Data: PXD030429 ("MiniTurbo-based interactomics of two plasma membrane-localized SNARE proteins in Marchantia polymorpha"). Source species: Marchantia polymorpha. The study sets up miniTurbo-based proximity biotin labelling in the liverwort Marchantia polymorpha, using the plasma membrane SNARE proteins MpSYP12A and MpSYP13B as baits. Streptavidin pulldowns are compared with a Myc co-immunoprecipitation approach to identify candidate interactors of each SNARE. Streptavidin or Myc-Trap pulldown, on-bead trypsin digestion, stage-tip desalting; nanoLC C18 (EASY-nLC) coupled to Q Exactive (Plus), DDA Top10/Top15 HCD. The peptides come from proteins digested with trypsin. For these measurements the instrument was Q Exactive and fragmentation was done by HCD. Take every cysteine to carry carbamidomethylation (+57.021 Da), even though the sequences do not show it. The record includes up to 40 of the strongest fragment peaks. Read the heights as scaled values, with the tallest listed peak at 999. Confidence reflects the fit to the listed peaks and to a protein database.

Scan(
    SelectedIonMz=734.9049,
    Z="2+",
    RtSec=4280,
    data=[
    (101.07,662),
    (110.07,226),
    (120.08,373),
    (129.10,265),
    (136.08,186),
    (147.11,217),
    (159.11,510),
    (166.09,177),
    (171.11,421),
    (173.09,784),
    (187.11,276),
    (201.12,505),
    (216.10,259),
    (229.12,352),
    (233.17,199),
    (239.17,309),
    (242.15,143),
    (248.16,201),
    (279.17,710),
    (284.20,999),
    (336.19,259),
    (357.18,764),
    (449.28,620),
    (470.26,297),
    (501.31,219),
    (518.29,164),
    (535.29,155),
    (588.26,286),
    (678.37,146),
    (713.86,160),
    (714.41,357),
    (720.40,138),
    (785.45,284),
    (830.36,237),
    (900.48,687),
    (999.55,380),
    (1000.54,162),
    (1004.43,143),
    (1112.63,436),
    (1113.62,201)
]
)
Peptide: DLQLVDAPVSGGVAK
Estimated probability: 99%
Modifications: none | Elemental formula: C64H109N17O22 | Error: +1.3 ppm | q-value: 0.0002 | From protein: L-threonate dehydrogenase (AXG93_4888s1040, A0A176VKK1) | Position in protein: 483-497 | Organism: Marchantia polymorpha | Order not fixed by the main ion series: D1-L2, P8-V9, S10-A14
Matched peaks: 147.11 [y1+], 518.29 [y6+], 714.41 [y8+], 785.45 [y9+], 900.48 [y10+], 999.55 [y11+], 1112.63 [y12+], 229.12 [b2+], 357.18 [b3+], 470.26 [b4+], 129.10 [y1-H2O+], 201.12 [a2+], 101.07 [immonium Q]